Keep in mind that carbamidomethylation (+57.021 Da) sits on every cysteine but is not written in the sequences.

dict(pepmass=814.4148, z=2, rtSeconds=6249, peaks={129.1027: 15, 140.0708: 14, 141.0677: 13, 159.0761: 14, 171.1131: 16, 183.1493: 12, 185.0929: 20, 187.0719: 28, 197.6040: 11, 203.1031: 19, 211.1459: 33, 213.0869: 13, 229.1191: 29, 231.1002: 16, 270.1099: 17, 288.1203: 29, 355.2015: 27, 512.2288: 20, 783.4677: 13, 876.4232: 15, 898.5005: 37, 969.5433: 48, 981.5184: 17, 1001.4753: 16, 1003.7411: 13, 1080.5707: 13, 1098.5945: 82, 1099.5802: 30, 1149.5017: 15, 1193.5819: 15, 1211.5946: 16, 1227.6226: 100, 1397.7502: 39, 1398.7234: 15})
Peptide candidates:
#1 ETGLEEADRPLLGEV (confident)
Monoisotopic mass: 1626.8101 Da
Precursor mass error: +3.0 ppm
Intensity explained: 75%
Cleavages seen: 8 of 14
Protein match: Sucrase-isomaltase, intestinal (si, A0AC58HWA7)
Location: 1740-1754
Taxon: Danio rerio
Measured neutral mass: 1626.815 Da
Residues whose order the peaks leave open: E1-T2, R9-L11, L12-V15
Peaks accounted for:
141.07 int. TG-H2O
159.08 int. TG
171.11 int. GL
183.15 int. PL-CO
187.07 int. AD
203.10 a2
211.15 int. PL
213.09 b2-H2O
229.12 y2-H2O
231.10 b2
270.11 b3-H2O
288.12 b3
512.23 b5-H2O
783.47 y7
898.50 y8
969.54 y9
1080.57 y10-H2O
1098.59 y10
1193.58 b11-H2O
1211.59 b11
1227.62 y11
1397.75 y13

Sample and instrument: Sample organism: Danio rerio. The sample: material: gut; genotype: wild type. Enzyme used for proteolysis: trypsin. Spectra were acquired by HCD fragmentation; the instrument was Orbitrap Exploris 480.